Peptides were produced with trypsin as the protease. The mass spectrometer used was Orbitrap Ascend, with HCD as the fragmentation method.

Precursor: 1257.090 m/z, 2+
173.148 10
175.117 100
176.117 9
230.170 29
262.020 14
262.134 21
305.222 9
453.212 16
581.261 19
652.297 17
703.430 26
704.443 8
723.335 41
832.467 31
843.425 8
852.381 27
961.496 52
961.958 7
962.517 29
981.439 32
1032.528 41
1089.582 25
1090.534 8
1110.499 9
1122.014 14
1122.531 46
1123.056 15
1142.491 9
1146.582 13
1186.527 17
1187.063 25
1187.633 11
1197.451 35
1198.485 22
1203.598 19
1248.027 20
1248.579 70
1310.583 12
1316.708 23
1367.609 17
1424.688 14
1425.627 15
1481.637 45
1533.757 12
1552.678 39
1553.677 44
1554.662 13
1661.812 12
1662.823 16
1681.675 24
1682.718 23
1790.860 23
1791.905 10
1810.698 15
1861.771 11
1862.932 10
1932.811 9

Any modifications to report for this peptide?
Reportable modification: yes; acetylation on the N-terminus and a TMTpro tag on K3.

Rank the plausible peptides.
(+42.01)-VEK(+304.21)EEAGGGISEEEAAQYDR
Confidence: 0.99

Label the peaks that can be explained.
y1: 175.117
y3: 453.212
y4: 581.261
y5: 652.297
y6: 723.335
y7: 852.381
y8: 981.439
y11: 1310.583
y12: 1367.609
y14: 1481.637
y15: 1552.678
b3: 703.430
b4: 832.467
b7: 1089.582
b8: 1146.582
b9: 1203.598
b10: 1316.708
b13: 1661.812
b14: 1790.860
precursor-NH3++: 1248.579
y15 isotope: 1553.677
b13 isotope: 1662.823